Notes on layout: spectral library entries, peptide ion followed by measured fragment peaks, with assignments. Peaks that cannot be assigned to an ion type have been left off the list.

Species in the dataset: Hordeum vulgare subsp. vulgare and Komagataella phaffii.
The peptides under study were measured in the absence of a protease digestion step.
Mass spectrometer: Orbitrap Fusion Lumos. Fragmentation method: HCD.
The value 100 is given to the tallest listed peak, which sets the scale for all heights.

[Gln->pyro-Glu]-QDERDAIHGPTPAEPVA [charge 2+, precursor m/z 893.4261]
{101.071, 7%} Q immonium,{110.071, 15%} H immonium,
{141.102, 6%} internal PA-CO,{155.082, 6%} internal GP,
{169.097, 15%} internal PA,{169.133, 42%} internal PV-CO,
{189.123, 13%} y2,{197.129, 50%} internal PV,
{227.104, 9%} internal EP,{256.131, 6%} internal GPT,
{286.177, 80%} y3,{298.141, 40%} internal PAE,
{395.194, 22%} internal PAEP,{397.212, 5%} y4-H2O,
{415.221, 5%} y4,{474.714, 11%} b8²⁺,
{503.224, 20%} b9²⁺,{512.212, 6%} b4,
{583.310, 23%} y6,{593.272, 36%} b11-H2O²⁺,
{602.277, 36%} b11²⁺,{627.241, 16%} b5,
{642.293, 5%} b12-NH3²⁺,{686.322, 45%} b13²⁺,
{741.833, 8%} b14-H2O²⁺,{742.339, 10%} b14-H2O²⁺ isotope,
{750.843, 86%} b14²⁺,{783.364, 15%} a7,
{799.370, 30%} b15²⁺,{811.361, 38%} b7,
{838.428, 13%} y9,{848.903, 16%} b16²⁺,
{884.415, 7%} parent-H2O²⁺,{884.910, 13%} parent-NH3²⁺,
{920.425, 24%} a8,{948.420, 100%} b8,
{975.492, 17%} y10,{1005.442, 36%} b9,
{1175.546, 20%} a11,{1185.533, 33%} b11-H2O,
{1203.545, 36%} b11,{1274.636, 7%} y13,
{1343.632, 15%} a13,{1371.636, 11%} b13,
{1472.680, 26%} a14,{1500.677, 52%} b14
Match confidence: confident, 99%

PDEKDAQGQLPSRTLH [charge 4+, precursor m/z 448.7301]
{101.071, 9%} Q immonium,{102.055, 7%} E immonium,
{110.071, 43%} H immonium,{156.077, 56%} y1,
{185.092, 6%} a2,{213.087, 14%} b2,
{227.103, 9%} b4-NH3²⁺,{342.130, 8%} b3,
{355.702, 31%} y6²⁺,{412.242, 8%} y7²⁺,
{444.476, 10%} parent-NH3⁴⁺,{484.266, 6%} y13³⁺,
{488.200, 8%} internal DEKD,{504.785, 14%} y9²⁺,
{565.622, 12%} y15³⁺,{661.850, 7%} y12²⁺,
{710.398, 100%} y6,{725.897, 5%} y13²⁺,
{823.482, 15%} y7,{1008.565, 7%} y9
Match confidence: confident, 99%

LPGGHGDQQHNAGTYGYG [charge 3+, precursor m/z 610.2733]
{110.071, 8%} H immonium,{136.076, 100%} Y immonium,
{183.150, 3%} a2,{212.104, 2%} internal PGG,
{221.092, 5%} y2-H2O,{239.103, 11%} y2,
{462.245, 2%} b5,{514.239, 4%} b10²⁺,
{571.263, 11%} b11²⁺,{598.271, 2%} y11²⁺,
{606.779, 8%} b12²⁺,{626.298, 3%} b13-H2O²⁺,
{626.782, 2%} b13-NH3²⁺,{634.296, 3%} b7,
{635.294, 10%} b13²⁺,{676.812, 26%} b14-H2O²⁺,
{685.817, 15%} b14²⁺,{744.352, 4%} b8-H2O,
{745.341, 4%} b8-NH3,{758.345, 5%} b15-H2O²⁺,
{767.356, 3%} b15²⁺,{786.857, 6%} b16-H2O²⁺,
{787.354, 7%} b16-NH3²⁺,{795.861, 14%} b16²⁺,
{890.416, 4%} b9,{1027.476, 3%} b10
Match confidence: confident, 99%

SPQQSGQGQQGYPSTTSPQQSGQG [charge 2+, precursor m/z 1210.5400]
{101.070, 8%} Q immonium,{157.096, 5%} a2,
{185.091, 6%} b2,{186.086, 8%} y2-H2O,
{187.070, 6%} y2-NH3,{226.118, 29%} internal PQ,
{244.091, 7%} y3-NH3,{257.124, 7%} internal QQ,
{273.119, 8%} internal QSG,{295.139, 5%} b3-H2O,
{313.151, 5%} b3,{348.151, 4%} y4,
{354.177, 46%} internal PQQ,{401.179, 10%} internal QQSG,
{423.199, 7%} b4-H2O,{441.208, 32%} b4,
{458.201, 11%} y5-H2O,{459.182, 4%} y5-NH3,
{476.210, 15%} y5,{498.232, 9%} internal PQQSG,
{510.234, 6%} b5-H2O,{528.241, 13%} b5,
{567.252, 5%} b6-H2O,{585.261, 5%} b6,
{586.258, 9%} y6-H2O,{604.265, 4%} y6,
{626.289, 24%} internal PQQSGQ,{683.310, 7%} y7-H2O,
{684.295, 23%} y7-NH3,{695.313, 8%} b7-H2O,
{696.302, 7%} b7-NH3,{701.322, 100%} y7,
{713.323, 18%} b7,{752.333, 5%} b8-H2O,
{770.341, 9%} b8,{771.323, 6%} y8-NH3,
{788.353, 28%} y8,{880.398, 4%} b9-H2O,
{881.378, 6%} b9-NH3,{889.392, 5%} y9,
{898.403, 12%} b9,{990.446, 8%} y10,
{1008.449, 6%} b10-H2O,{1009.436, 7%} b10-NH3,
{1026.458, 17%} b10,{1066.456, 6%} b11-NH3,
{1083.481, 14%} b11,{1156.523, 8%} y12-H2O,
{1157.504, 12%} y12-NH3,{1174.535, 89%} y12,
{1201.539, 6%} parent-H2O²⁺,{1218.552, 13%} a12,
{1228.541, 18%} b12-H2O,{1229.525, 23%} b12-NH3,
{1246.546, 45%} b12,{1337.603, 4%} y13,
{1394.621, 6%} y14,{1632.736, 4%} b16
Match confidence: confident, 99%